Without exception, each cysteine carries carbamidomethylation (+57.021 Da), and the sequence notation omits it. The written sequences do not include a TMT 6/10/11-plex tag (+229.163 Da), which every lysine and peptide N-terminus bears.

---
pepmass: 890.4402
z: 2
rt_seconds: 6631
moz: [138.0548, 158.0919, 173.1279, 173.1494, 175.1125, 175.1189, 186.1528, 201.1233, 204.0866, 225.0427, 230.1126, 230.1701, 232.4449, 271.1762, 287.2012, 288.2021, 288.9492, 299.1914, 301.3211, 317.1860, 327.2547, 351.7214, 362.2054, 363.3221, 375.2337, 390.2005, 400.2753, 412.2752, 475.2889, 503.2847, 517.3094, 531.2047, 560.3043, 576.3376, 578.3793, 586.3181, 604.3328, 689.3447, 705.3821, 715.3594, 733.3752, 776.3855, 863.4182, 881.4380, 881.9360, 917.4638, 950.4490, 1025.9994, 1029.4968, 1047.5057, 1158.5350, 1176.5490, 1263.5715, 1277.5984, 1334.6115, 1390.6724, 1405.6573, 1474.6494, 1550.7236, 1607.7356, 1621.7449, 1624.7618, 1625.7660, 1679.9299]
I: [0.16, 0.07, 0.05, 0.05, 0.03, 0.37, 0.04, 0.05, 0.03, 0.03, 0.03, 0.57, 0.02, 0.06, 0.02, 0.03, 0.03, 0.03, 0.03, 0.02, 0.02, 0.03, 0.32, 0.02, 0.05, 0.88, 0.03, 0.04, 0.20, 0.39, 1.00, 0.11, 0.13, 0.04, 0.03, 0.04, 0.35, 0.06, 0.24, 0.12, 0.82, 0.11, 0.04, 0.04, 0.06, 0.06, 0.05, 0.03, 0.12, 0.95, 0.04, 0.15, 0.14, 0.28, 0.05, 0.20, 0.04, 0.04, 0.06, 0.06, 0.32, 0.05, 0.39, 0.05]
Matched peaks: 175.1189 = y1 +R, 288.2021 = y2 +I, 375.2337 = y3 +S, 517.3094 = y5 +AA, 776.3855 = y8 +GSD, 863.4182 = y9 +S, 950.4490 = y10 +S, 1047.5057 = y11 +P, 1176.5490 = y12 +E, 1277.5984 = y13 +T, 1390.6724 = y14 +L, 390.2005 = b1 +C, 503.2847 = b2 +L, 604.3328 = b3 +T, 733.3752 = b4 +E, 917.4638 = b6 +PS, 1263.5715 = b10, 1334.6115 = b11 +A, 1405.6573 = b12 +A, 158.0919 = y1-NH3, 271.1762 = y2-NH3, 1029.4968 = y11-H2O, 1158.5350 = y12-H2O, 586.3181 = b3-H2O, 715.3594 = b4-H2O, 362.2054 = a1, 475.2889 = a2, 576.3376 = a3, 705.3821 = a4, 881.4380 = prec-H2O²⁺, 881.9360 = prec-NH3²⁺, 173.1279 = internal-SI-CO, 201.1233 = internal-SI, 230.1126 = internal-AAS, 531.2047 = internal-PSSGSD, 230.1701 = cleaved tag
Proposed sequence: CLTEPSSGSDAASIR
Match confidence: 99%
Mods: only the fixed ones | Chemical formula: C69[13C]4H123N20[15N]O28S | Precursor mass error: -0.7 ppm | Backbone bonds with an ion: 12 of 14 | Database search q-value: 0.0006 | Protein match: Very long-chain specific acyl-CoA dehydrogenase, mitochondrial (ACADVL, P49748) | Position in protein: 215-229 | Species: Homo sapiens | Neutral mass: 1778.866 Da | Peptide ends: one end was not made by the enzyme | Residues the ladder does not order: G8-D10

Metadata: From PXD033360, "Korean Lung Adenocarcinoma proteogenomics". The sample originates from Homo sapiens. Sample conditions: material: lung tissue; clinical group: never-smoker lung adenocarcinoma without EGFR or ALK alteration; extract: tryptic peptides, high-pH reversed-phase fraction, global proteome; fraction: 1. For digestion, trypsin was used. Run on Q Exactive, fragmented with HCD.